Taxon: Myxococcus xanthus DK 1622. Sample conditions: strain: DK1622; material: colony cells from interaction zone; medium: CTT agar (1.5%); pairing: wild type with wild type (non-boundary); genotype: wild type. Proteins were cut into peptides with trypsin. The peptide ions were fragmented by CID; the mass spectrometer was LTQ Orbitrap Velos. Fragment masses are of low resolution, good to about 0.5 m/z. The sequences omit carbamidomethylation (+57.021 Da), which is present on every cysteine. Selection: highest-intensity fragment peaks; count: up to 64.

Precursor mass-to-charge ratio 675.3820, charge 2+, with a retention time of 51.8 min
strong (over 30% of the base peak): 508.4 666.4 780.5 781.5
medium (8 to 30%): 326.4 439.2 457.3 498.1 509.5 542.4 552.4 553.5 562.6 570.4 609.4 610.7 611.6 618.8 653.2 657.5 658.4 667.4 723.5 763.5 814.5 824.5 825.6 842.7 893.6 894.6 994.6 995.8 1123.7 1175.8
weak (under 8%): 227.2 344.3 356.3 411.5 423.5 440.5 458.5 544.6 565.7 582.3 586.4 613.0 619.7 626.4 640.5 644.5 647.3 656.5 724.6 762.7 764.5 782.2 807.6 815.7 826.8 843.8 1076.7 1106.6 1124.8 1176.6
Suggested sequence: ILETIGNTPHVR
Probability: 0.99
Other possibilities: none
Modified residues: none
Chemical formula: C59H100N18O18
Calculated monoisotopic mass: 1348.7463 Da
Precursor error: +2.3 ppm
Bond coverage: 10 of 11
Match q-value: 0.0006
From protein: Cysteine synthase (cysK, Q1DC00)
Protein positions: 6-17
Protein's organism: Myxococcus xanthus
Precursor neutral mass: 1348.749 Da
Cleavage: one end was not made by the enzyme
Stretches of unproven order: P9-H10
Ion assignments:
227.2 b2
356.3 b3
439.2 b4-H2O
457.3 b4
458.5 b4 13C
498.1 y9++
508.4 y4
509.5 y4 13C
542.4 a5
552.4 b5-H2O
553.5 y10-H2O++
562.6 y10++
570.4 b5
609.4 y5
618.8 y11++
666.4 prec-H2O++
723.5 y6
724.6 y6 13C
763.5 y7-NH3
764.5 y7-NH3 13C
780.5 y7
781.5 y7 13C
814.5 a8
824.5 b8-H2O
893.6 y8
894.6 y8 13C
994.6 y9
995.8 y9 13C
1076.7 b10
1106.6 y10-NH3
1123.7 y10
1124.8 y10 13C
1175.8 b11